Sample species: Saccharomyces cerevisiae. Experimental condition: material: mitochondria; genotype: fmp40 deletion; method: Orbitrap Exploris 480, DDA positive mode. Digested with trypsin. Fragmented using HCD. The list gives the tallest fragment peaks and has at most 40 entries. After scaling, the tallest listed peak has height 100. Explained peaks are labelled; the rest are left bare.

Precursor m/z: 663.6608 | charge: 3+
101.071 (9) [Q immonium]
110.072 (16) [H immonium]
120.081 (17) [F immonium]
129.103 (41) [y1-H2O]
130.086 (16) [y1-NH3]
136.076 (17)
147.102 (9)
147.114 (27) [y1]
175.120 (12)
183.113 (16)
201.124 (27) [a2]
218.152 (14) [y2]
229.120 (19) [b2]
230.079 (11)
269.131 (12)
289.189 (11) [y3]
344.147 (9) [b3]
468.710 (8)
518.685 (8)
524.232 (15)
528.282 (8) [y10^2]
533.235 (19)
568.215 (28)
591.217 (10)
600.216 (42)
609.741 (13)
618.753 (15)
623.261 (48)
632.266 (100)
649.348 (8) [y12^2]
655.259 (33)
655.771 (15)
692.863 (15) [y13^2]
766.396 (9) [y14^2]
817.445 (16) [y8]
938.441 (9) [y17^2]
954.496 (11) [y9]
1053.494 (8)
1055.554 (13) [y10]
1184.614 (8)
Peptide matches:
- LDDNFSLETHTDIQAAAK	99%
Molecular formula: C85H133N23O32; Precursor mass error: +6.0 ppm; Matched intensity: 40%; Organism: Saccharomyces cerevisiae; Measured neutral mass: 1987.961 Da